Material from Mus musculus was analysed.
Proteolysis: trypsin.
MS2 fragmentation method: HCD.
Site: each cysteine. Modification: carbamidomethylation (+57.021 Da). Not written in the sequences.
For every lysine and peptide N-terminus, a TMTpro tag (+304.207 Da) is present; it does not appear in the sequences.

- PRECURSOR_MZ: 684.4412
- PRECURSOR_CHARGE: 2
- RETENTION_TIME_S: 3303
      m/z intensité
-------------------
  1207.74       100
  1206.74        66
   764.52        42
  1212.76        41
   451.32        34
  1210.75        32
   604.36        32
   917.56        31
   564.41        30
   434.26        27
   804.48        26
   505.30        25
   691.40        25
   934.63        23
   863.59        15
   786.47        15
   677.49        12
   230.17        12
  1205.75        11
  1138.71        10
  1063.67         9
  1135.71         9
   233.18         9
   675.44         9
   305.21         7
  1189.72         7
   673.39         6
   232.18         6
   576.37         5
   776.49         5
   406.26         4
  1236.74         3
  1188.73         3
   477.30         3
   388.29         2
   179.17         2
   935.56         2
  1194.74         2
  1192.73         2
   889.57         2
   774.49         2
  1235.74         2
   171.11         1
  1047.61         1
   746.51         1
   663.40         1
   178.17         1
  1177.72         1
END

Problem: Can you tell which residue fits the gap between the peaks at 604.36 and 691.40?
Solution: Here the gap is 87.04, a match for serine (S) with its residue mass of 87.03.

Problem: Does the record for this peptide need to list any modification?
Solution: Negative.

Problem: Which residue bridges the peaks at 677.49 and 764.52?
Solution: Observed difference: 87.03. Matching residue: serine (S). Residue mass: 87.03.

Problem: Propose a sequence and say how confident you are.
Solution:
#1 EAVSILK (very likely)

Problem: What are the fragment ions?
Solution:
internal AV	171.11
cleaved tag	305.21
a1	406.26
b1	434.26
y1	451.32
a2	477.30
b2	505.30
y2	564.41
a3	576.37
b3	604.36
a4	663.40
b4-H2O	673.39
precursor-H2O 2+	675.44
y3	677.49
b4	691.40
y4-H2O	746.51
y4	764.52
a5	776.49
b5-H2O	786.47
b5	804.48
y5	863.59
a6	889.57
b6	917.56
y6	934.63

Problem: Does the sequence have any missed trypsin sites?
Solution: No missed cleavages.

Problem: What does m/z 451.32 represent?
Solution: The ion y1 gives the peak at m/z 451.32; it corresponds to the last residue (K), charge 1+.